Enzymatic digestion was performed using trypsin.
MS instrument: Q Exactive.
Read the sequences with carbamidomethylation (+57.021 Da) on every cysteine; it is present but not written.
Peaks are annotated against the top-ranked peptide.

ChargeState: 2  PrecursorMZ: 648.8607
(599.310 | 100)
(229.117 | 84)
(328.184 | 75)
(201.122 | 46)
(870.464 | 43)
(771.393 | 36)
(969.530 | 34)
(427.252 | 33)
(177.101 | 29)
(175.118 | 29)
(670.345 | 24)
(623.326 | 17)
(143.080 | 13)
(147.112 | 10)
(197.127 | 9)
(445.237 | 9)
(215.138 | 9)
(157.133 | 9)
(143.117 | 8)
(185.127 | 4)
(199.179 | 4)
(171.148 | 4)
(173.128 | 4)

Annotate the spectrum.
{"147.11": "y1", "201.12": "a2", "229.12": "b2", "328.18": "b3", "427.25": "b4", "445.24": "y5", "599.31": "y7", "670.35": "y8", "771.39": "y9", "870.46": "y10", "969.53": "y11"}

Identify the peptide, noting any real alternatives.
N[Deamidated]LVVVTAPGPGSGK - 98%

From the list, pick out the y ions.
y1, y5, y7, y8, y9, y10 and y11.